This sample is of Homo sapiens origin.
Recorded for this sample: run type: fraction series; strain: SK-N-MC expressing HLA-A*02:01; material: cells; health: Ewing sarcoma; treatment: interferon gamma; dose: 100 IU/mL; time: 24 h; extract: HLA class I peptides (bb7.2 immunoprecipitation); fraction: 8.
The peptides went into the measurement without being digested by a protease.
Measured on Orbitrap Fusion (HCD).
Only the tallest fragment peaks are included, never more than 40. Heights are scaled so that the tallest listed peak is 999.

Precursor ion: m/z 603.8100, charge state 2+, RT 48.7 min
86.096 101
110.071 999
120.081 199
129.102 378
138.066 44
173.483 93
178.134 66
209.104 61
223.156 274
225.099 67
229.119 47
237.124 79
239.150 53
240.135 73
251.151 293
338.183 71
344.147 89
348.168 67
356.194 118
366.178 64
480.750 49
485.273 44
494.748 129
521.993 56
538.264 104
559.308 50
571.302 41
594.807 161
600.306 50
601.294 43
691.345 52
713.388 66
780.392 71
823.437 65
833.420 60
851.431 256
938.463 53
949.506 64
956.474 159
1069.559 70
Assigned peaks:
y3 +HSL	356.194
y9	956.474
y10 +L	1069.559
b2 +HL	251.151
b3 +D	366.178
b7	780.392
b8 +A	851.431
b9²⁺ +H	494.748
b10²⁺ +S	538.264
y8-H2O	823.437
y9-H2O	938.463
b3-H2O	348.168
b6-H2O	691.345
b8-H2O	833.420
a2	223.156
a3	338.183
precursor-H2O²⁺	594.807
int AH	209.104
int HS	225.099
int LD	229.119
immonium L/I	86.096
immonium H	110.071
Shortlist:
- HLDELTAAHSL (prob. 99%)
PTMs: none
Monoisotopic mass: 1205.6041 Da
Share of listed intensity explained: 68%
Backbone bonds with an ion: 7 of 10
From protein: Telomerase Cajal body protein 1 (WRAP53, Q9BUR4)
Observed mass: 1205.605 Da
Probably mixed in: KQLDDLKGAFA [z=2] - y2 237.124, b4 485.273, b5 600.306, b6 713.388, y9 949.506